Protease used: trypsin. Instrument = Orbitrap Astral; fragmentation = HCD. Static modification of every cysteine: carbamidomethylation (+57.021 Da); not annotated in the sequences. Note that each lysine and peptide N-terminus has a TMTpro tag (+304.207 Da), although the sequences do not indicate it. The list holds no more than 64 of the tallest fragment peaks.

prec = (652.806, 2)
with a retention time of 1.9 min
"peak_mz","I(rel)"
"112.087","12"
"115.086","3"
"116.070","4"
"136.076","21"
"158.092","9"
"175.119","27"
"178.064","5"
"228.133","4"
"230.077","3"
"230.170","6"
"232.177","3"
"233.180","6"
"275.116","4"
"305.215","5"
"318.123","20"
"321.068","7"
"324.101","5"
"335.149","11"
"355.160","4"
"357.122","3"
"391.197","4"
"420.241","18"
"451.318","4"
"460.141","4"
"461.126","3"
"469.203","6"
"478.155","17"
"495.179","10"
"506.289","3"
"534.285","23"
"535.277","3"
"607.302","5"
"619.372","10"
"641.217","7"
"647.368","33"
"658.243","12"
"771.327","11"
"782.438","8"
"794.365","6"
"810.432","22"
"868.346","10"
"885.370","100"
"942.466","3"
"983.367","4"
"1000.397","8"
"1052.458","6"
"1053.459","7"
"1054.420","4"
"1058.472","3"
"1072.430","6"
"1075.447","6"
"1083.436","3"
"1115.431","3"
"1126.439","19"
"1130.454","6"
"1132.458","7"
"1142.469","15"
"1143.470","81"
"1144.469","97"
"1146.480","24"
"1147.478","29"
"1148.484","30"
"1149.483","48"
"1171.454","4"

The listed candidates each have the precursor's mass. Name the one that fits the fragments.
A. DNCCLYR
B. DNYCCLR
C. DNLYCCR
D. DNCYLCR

C, namely DNLYCCR. Ion matches (b and y): 5 for A, 5 for B, 10 for C and 6 for D.

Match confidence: 99%
Annotated peaks: 885.370 (y6); 647.368 (b3); 175.119 (y1); 534.285 (b2); 810.432 (b4); 136.076 (imm. Y); 318.123 (y2-NH3); 420.241 (b1); 478.155 (y3-NH3); 658.243 (y4); 112.087 (imm. R-NH3); 771.327 (y5); 335.149 (y2); 868.346 (y6-NH3); 619.372 (a3); 495.179 (y3); 158.092 (y1-NH3); 782.438 (a4); 641.217 (y4-NH3); 321.068 (int. CC); 305.215 (cleaved tag); 324.101 (int. YC); 228.133 (int. NL); 391.197 (int. NLY); 506.289 (a2)